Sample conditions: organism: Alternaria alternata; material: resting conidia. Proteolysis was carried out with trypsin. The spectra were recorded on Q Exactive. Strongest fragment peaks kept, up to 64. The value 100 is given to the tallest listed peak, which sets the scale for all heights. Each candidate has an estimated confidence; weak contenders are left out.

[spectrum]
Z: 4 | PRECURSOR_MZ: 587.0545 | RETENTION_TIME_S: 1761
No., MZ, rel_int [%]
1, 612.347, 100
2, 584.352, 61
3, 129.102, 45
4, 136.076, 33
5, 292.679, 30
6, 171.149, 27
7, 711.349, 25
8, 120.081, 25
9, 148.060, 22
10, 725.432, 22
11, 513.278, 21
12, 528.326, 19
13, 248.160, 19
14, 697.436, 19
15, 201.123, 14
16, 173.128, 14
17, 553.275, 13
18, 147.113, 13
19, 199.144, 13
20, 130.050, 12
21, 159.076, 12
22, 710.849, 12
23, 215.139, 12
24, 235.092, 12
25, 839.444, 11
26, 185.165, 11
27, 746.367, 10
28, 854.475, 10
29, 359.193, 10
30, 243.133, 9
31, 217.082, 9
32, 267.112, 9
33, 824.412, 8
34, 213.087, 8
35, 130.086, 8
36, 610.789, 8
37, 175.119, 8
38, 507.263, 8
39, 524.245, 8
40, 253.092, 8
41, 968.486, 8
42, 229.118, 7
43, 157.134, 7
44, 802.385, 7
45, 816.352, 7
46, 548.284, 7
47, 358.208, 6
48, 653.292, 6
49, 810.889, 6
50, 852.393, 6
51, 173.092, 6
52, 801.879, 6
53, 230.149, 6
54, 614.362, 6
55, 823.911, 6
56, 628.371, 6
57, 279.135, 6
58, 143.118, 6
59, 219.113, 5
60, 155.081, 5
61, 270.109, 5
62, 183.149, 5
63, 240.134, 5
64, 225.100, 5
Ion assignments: b6 (612.347); a6 (584.352); y1-H2O (129.102); y6 (711.349); F immonium (120.081); b7 (725.432); b5 (513.278); y2 (248.160); a7 (697.436); int SI (201.123); int SI-CO (173.128); y9(2+) (553.275); y1 (147.113); int AS (159.076); y12(2+) (710.849); int IE-CO (215.139); y7 (839.444); y13(2+) (746.367); b8 (854.475); y3-NH3 (359.193); int IE (243.133); y1-NH3 (130.086); y10(2+) (610.789); y4 (507.263); int DH (253.092); y8 (968.486); int ID (229.118); a2 (157.134); y14-H2O(2+) 13C (802.385); y3-H2O (358.208); y14(2+) (810.889); y14-H2O(2+) (801.879); y2-H2O (230.149); int DH-CO (225.100)
Possible sequences: {"AIRDGVIEASIDHEKGFMQTK": "near certain, 99%"}
Molecular formula: C101H165N29O33S
Calculated monoisotopic mass: 2344.1845 Da
Error: +1.9 ppm
Matched intensity: 64%
Backbone bonds with an ion: 13 of 20
Order not fixed by the main ion series: A1-G5, S10-I11, G16-F17, M18-Q19